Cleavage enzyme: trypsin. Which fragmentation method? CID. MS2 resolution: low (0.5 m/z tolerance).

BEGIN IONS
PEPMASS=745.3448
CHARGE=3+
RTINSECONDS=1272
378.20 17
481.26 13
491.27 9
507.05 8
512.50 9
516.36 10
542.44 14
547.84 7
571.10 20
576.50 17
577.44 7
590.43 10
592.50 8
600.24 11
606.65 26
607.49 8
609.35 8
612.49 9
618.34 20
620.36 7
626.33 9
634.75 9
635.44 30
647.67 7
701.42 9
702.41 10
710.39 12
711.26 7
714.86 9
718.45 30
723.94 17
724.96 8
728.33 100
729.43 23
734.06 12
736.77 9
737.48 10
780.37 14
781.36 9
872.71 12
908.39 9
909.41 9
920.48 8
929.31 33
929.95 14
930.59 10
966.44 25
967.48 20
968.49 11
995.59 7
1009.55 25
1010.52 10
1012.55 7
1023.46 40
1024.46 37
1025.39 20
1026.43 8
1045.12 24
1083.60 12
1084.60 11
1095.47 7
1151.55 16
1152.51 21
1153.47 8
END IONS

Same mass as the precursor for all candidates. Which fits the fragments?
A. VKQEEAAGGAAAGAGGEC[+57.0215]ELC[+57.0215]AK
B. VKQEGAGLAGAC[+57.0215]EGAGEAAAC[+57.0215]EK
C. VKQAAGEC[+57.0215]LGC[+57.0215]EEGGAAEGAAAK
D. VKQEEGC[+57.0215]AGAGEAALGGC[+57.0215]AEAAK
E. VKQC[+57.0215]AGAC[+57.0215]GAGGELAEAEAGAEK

Final answer: A, VKQEEAAGGAAAGAGGEC[+57.0215]ELC[+57.0215]AK. Match counts for b and y ions: 23 for A, 4 for B, 1 for C, 2 for D and 3 for E.

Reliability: 0.99
Peak assignments: {"b17++": 728.33, "y9": 1023.46, "b20++": 929.31, "b14++": 606.65, "y8": 966.44, "b13++": 571.10, "y8 13C": 967.48, "y3": 378.20, "y11++": 576.50, "y11": 1151.55, "y6": 780.37, "b12++": 542.44, "b19++": 872.71, "b12": 1083.60, "y7": 909.41, "y4": 491.27, "b15++": 634.75, "y6 13C": 781.36, "b11++": 507.05, "y13++": 647.67, "b11": 1012.55, "y5": 620.36, "y10++": 547.84}